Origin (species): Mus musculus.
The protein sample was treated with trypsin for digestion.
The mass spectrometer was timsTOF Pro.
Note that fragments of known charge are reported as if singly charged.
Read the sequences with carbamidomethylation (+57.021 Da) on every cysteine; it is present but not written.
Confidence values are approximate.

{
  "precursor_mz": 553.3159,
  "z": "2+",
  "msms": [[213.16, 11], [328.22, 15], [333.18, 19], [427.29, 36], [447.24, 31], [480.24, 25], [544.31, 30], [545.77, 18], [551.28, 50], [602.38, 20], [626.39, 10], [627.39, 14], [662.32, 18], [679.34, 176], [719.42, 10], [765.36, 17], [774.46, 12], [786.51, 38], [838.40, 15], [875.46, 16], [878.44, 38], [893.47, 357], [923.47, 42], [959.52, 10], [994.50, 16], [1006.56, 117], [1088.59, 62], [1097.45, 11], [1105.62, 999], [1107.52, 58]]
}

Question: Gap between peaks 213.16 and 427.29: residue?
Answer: Observed 214.13, residue mass 214.13, matched to lysine (K) with hydroxyisobutyrylation.

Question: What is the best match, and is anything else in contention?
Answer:
#1 VLK(hib)QAFGEK	90%

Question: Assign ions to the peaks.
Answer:
213.16 → b2
333.18 → y3
427.29 → b3
447.24 → y7++
480.24 → y4
544.31 → precursor-H2O++
551.28 → y5
626.39 → b5
662.32 → y6-NH3
679.34 → y6
875.46 → y7-H2O
893.47 → y7
959.52 → b8
1006.56 → y8
1105.62 → precursor